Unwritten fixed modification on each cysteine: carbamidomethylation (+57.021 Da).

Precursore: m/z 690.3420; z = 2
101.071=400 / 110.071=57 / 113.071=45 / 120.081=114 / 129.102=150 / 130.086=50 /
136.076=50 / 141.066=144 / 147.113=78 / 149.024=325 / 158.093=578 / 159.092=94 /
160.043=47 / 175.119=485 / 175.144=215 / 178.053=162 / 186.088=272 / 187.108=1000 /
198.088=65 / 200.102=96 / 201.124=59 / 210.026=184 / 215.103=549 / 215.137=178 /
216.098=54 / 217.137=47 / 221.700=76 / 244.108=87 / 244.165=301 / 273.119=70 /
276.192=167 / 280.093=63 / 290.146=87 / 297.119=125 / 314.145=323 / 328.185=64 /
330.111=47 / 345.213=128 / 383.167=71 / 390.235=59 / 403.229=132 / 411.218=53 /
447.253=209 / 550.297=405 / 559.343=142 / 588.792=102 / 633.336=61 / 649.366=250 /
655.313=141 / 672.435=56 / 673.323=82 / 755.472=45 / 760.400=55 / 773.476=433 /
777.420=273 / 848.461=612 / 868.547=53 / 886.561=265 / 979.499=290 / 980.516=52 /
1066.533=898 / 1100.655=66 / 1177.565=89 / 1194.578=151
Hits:
1. NAQSMAQVFLDR [very high, 98%]
PTMs: none | Elemental formula: C58H94N18O19S | Precursor error: +2.3 ppm
Fragment matches:
immonium Q 101.07
immonium F 120.08
a2 158.09
y1 175.12
b2 186.09
int. QS-18 198.09
int. AQ 200.10
int. QS 216.10
y2-17 273.12
y2 290.15
b3-17 297.12
b3 314.15
b4-18 383.17
y3 403.23
y4 550.30
y10-18^2+ 588.79
y5 649.37
y6-17 760.40
y6 777.42
y7 848.46
y8 979.50
y9 1066.53
y10-17 1177.57

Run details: Digestion of the proteins employed trypsin. For these measurements the instrument was Orbitrap Fusion. Processing: isotope clusters collapsed and converted to charge 1; other peaks left as measured.